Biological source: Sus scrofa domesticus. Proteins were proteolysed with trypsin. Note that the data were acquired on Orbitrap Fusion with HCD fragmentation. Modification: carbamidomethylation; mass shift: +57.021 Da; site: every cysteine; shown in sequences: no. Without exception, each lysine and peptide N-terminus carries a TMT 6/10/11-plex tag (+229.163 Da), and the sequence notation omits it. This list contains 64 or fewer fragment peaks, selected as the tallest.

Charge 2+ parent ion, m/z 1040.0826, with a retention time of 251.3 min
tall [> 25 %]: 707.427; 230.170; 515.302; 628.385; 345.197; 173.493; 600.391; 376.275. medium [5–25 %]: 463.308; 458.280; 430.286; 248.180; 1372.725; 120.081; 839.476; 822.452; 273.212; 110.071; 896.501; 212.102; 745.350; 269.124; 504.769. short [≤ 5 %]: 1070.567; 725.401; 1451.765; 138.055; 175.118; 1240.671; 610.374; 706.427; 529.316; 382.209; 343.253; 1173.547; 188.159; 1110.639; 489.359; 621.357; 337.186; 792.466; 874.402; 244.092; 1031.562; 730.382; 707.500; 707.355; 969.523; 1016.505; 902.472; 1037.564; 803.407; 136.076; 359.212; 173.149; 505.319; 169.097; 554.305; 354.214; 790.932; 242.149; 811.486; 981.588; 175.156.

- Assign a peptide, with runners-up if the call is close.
  - DIGLPNGLTFDPFSK (near certain, 99%)

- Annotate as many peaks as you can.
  [(376.275, "y1"), (463.308, "y2"), (610.374, "y3"), (707.427, "y4"), (822.452, "y5"), (969.523, "y6"), (1070.567, "y7"), (1240.671, "y9"), (1451.765, "y11"), (345.197, "b1"), (458.280, "b2"), (515.302, "b3"), (628.385, "b4"), (839.476, "b6"), (896.501, "b7"), (1110.639, "b9"), (1372.725, "b11"), (430.286, "a2"), (600.391, "a4"), (811.486, "a6"), (1031.562, "parent-17^2"), (212.102, "int. PN"), (269.124, "int. PNG"), (382.209, "int. GLPN"), (120.081, "imm(F)"), (230.170, "whole tag")]